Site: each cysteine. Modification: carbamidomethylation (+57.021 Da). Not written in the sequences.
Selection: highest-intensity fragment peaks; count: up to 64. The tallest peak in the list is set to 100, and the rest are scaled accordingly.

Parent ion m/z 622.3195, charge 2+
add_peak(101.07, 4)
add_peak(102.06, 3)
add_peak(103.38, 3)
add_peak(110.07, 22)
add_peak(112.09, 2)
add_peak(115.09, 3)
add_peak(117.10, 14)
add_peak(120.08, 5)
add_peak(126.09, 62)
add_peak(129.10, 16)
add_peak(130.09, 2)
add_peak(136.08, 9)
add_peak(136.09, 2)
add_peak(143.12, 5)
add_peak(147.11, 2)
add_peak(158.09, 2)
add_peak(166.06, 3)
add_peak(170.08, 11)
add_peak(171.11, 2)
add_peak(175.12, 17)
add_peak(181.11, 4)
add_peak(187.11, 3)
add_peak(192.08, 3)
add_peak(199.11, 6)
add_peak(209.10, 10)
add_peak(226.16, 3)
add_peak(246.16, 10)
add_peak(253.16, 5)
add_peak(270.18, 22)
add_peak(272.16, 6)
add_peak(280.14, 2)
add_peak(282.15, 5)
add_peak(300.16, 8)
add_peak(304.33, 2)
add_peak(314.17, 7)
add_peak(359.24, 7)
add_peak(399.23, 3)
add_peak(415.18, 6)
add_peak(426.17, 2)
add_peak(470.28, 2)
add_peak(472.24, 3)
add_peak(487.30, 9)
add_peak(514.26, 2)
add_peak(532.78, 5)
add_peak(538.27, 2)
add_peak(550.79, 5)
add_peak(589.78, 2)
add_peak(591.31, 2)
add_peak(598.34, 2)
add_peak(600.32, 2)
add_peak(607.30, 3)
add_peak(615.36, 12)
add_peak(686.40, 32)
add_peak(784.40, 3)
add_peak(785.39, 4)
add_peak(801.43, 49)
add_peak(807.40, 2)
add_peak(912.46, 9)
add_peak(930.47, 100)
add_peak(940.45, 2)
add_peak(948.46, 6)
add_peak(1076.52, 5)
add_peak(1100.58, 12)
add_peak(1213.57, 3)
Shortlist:
#1 VK[+86.0004]EDAQQLAR - very strong
Modifications: malonylation on K2; Theoretical neutral mass: 1242.6204 Da; Bonds covered: 8 of 9
Ion assignments:
  101.07 immonium Q
  102.06 immonium E
  112.09 immonium R-NH3
  158.09 y1-NH3
  175.12 y1
  246.16 y2
  314.17 b2
  359.24 y3
  470.28 y4-NH3
  487.30 y4
  598.34 y5-NH3
  615.36 y5
  686.40 y6
  784.40 y7-NH3
  801.43 y7
  912.46 y8-H2O
  930.47 y8

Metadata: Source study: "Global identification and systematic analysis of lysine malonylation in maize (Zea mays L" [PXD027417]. Sample: Zea mays. Qualitative survey of lysine malonylation in maize young leaves. Leaf protein pooled from three plants was digested, fractionated and enriched with an anti-malonyllysine antibody, then analysed by LC-MS/MS to map malonylation sites; there is no comparison between conditions. Conditions of this sample: strain: Qingnong-11; material: young leaves; time: four-leaf stage; setting: greenhouse, 25 °C; extract: anti-malonyllysine antibody enrichment of tryptic peptides. The protein sample was treated with trypsin for digestion. Precursors were fragmented using HCD; instrument: Q Exactive Plus.